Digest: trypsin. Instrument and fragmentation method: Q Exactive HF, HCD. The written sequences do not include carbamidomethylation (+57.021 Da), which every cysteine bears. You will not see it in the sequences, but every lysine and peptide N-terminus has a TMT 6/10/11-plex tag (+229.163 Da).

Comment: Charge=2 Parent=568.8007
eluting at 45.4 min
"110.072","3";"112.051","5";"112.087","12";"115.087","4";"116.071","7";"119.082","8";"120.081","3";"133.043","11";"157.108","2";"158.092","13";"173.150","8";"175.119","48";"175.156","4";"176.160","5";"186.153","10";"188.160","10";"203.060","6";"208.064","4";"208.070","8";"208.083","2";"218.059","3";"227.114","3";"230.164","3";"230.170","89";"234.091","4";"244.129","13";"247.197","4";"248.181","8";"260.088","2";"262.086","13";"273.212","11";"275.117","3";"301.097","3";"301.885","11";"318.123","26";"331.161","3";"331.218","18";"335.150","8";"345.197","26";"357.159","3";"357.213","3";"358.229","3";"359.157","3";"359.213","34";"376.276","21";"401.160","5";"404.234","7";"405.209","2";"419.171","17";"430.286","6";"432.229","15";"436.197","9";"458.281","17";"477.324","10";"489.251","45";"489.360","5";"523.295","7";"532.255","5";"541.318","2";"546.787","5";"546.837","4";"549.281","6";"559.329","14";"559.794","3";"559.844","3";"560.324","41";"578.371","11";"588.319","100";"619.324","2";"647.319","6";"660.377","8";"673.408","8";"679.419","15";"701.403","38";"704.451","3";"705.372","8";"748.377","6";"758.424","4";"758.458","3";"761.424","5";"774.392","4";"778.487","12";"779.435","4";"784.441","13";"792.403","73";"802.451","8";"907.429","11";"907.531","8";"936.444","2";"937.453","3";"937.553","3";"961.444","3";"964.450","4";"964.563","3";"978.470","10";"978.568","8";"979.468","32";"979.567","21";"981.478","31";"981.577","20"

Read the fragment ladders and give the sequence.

In neutral form, the 2+ precursor at m/z 568.8007 has a mass of 1135.587 Da.

y series, read from the C-terminus, beginning at water plus a proton (19.018):
y1 175.119: +156.101 = R
y2 335.150: +160.031 = C(+57.02)
y3 436.197: +101.047 = T
y4 549.281: +113.084 = L/I
y(n) 705.372: +156.091 = possibly R, or G + V (order not shown)
y(n) 792.403: +87.031 = S
MH+ - last y ion: 344.19 = D with the terminal +229.16

b ions, from the N-terminus, starting at a proton (1.007):
b1 345.197: +344.190 = D with the terminal +229.16
b2 432.229: +87.032 = S
b3 489.251: +57.022 = G
b4 588.319: +99.068 = V
b5 701.403: +113.084 = L/I
b6 802.451: +101.048 = T
Last b ion to whole peptide (MH+, less water): 316.13 = possibly C(+57.02) + R (order not shown)

Answer: the peptide is DSGVITCR, with calculated mass 1135.586 Da. These steps cannot tell L from I.

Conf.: 99%
Peaks accounted for:
175.119: y1+
335.150: y2+
436.197: y3+
549.281: y4+
705.372: y6+
792.403: y7+
345.197: b1+
432.229: b2+
489.251: b3+
588.319: b4+
701.403: b5+
802.451: b6+
157.108: y1-H2O+
158.092: y1-NH3+
318.123: y2-NH3+
419.171: y3-NH3+
532.255: y4-NH3+
774.392: y7-H2O+
784.441: b6-H2O+
404.234: a2+
560.324: a4+
673.408: a5+
559.794: precursor-H2O++
244.129: int SGV
357.213: int SGVI
112.087: imm(R-NH3)
133.043: imm(C(cam))
230.170: tag ion